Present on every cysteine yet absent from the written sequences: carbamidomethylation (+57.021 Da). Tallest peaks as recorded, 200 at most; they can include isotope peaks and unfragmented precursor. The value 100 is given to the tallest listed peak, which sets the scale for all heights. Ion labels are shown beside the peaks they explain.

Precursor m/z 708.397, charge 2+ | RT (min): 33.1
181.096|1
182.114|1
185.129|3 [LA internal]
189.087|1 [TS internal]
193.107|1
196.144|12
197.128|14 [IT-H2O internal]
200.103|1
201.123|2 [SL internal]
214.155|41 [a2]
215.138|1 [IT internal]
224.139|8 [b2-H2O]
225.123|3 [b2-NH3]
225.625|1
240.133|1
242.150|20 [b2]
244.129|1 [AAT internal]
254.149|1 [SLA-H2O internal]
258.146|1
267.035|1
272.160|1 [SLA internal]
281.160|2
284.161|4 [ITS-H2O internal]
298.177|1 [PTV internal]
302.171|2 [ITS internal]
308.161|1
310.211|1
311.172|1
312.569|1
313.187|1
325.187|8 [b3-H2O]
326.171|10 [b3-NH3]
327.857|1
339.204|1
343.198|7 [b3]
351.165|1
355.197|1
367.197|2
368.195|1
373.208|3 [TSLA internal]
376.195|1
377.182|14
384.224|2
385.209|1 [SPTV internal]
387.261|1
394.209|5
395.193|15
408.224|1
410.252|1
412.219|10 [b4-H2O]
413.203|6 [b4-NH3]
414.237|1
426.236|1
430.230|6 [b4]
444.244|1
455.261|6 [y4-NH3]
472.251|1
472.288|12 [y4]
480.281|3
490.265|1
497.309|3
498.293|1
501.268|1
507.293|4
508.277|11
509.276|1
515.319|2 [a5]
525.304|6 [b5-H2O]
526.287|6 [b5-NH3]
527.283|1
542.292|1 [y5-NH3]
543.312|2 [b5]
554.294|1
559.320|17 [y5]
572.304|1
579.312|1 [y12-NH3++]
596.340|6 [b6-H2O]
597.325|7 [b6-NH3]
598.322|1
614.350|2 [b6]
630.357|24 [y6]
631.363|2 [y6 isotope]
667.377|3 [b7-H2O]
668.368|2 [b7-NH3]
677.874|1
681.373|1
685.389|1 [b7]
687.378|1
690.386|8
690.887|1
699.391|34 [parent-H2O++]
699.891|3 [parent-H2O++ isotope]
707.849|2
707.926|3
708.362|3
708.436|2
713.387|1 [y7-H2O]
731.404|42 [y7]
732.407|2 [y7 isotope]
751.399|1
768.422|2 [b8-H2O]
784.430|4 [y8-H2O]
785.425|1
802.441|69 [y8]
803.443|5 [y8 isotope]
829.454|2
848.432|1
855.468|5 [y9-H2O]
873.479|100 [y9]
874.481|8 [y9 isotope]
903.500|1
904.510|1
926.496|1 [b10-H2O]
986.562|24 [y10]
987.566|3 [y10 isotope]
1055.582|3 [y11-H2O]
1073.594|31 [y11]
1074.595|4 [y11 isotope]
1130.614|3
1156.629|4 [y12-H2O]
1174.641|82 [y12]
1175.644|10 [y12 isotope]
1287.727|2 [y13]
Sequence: QITSLAATASPTVR
Match probability: 99%
Runners-up: none in contention
PTMs: none; Calculated monoisotopic mass: 1414.7780 Da; Backbone bonds with an ion: 10 of 13; Protein match: Putative mitochondrial outer membrane beta-barrel protein (CTHT_0046540, G0S9N6)

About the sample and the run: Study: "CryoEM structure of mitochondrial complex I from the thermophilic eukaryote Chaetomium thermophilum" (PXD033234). Sample organism: Thermochaetoides thermophila. Sample details: material: purified mitochondrial complex I. The peptides result from digestion with trypsin. For these measurements the instrument was Orbitrap Fusion Lumos and fragmentation was done by HCD.